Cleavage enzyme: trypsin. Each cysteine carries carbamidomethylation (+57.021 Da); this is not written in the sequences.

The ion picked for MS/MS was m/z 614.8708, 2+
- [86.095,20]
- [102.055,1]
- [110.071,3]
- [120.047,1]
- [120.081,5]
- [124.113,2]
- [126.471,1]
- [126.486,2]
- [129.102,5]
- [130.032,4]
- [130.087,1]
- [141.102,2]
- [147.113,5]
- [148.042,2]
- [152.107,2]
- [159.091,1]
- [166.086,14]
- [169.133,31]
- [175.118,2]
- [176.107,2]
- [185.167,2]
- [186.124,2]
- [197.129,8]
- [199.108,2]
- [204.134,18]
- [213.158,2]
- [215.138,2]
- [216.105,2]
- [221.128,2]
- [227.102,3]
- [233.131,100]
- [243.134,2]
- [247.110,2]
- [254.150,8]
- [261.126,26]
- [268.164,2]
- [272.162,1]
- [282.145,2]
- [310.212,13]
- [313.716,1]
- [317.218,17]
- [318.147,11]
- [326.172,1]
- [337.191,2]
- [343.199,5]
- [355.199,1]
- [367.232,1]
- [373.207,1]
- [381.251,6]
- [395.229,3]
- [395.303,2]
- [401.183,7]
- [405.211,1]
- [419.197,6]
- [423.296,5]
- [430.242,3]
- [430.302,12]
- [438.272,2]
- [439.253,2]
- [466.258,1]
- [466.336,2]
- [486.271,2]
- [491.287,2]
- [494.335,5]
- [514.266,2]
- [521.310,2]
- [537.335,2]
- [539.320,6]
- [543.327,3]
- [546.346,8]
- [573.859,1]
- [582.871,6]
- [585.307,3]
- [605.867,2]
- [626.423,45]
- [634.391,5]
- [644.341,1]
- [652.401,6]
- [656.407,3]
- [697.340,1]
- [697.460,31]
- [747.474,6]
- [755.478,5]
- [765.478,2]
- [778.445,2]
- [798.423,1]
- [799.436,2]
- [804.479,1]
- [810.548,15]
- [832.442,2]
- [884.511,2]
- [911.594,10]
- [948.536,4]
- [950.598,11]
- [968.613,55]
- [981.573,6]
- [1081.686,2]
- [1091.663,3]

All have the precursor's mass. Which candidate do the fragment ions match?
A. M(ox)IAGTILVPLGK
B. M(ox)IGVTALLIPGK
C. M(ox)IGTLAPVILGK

Choose C, M(ox)IGTLAPVILGK.

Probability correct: 99%
Fragment matches: 86.095 = immonium L/I | 120.047 = a1 | 129.102 = y1-H2O | 130.087 = y1-NH3 | 147.113 = y1 | 185.167 = int VI-CO | 186.124 = y2-H2O | 197.129 = b2-CH4SO | 204.134 = y2 | 213.158 = int VI | 215.138 = int TL | 233.131 = a2 | 254.150 = b3-CH4SO | 261.126 = b2 | 268.164 = int APV | 272.162 = int IGT | 310.212 = int PVI | 313.716 = y6(2+) | 317.218 = y3 | 318.147 = b3 | 343.199 = int GTLA | 355.199 = b4-CH4SO | 381.251 = int LAPV | 401.183 = b4-H2O | 419.197 = b4 | 423.296 = int PVIL | 430.302 = y4 | 514.266 = b5-H2O | 539.320 = b6-CH4SO | 582.871 = precursor-CH4SO(2+) | 585.307 = b6-H2O | 605.867 = precursor-H2O(2+) | 626.423 = y6 | 697.460 = y7 | 799.436 = b8 | 810.548 = y8 | 911.594 = y9 | 950.598 = y10-H2O | 968.613 = y10 | 1081.686 = y11
Probably co-isolated: FTPEVLLSAPR/2 at m/z 615.35, with 175.118 = y1 | 430.242 = y4 | 543.327 = y5 | 656.407 = y6 | 755.478 = y7 | 981.573 = y9